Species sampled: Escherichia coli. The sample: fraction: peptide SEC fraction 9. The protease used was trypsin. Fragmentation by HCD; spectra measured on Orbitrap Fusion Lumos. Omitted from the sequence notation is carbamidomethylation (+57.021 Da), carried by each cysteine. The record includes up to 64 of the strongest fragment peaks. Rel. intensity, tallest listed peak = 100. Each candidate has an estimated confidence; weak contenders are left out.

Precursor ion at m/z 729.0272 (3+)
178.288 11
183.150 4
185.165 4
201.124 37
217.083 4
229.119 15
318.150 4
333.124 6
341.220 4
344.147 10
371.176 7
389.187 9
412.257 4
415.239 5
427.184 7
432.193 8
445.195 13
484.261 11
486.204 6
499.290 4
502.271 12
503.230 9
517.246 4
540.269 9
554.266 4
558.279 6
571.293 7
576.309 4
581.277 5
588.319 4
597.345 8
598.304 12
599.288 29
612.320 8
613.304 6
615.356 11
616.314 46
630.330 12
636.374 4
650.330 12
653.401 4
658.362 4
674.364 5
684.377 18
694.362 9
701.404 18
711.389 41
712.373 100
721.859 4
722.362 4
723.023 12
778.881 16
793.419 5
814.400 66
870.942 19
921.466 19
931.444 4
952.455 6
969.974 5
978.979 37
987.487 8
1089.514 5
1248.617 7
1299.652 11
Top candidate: DLDTIANE(+14.02)PLHYDWEALR
Est. probability: 90%
Other candidates: none
Modified residues: methylation on E8 | Formula: C98H145N25O32 | Error: +5.0 ppm | Matched intensity: 39% | Bonds covered: 10 of 17 | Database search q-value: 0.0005 | Organism: Escherichia coli | Precursor neutral mass: 2184.060 Da | Order taken from the database: D1-L2, P9-L10, Y12-D13, W14-R18
Marked peaks: 814.40 = y13²⁺, 978.98 = y16²⁺, 201.12 = a2, 921.47 = y15²⁺, 870.94 = y14²⁺, 778.88 = y12²⁺, 229.12 = b2, 445.20 = b4, 650.33 = y10²⁺, 723.02 = precursor-H2O³⁺, 1299.65 = y10, 344.15 = b3, 540.27 = b5-H2O, 427.18 = b4-H2O, 952.46 = y7, 558.28 = b5, 674.36 = y5, 1089.51 = y8, 969.97 = y16-H2O²⁺, 722.36 = y11²⁺ iso1, 721.86 = y11²⁺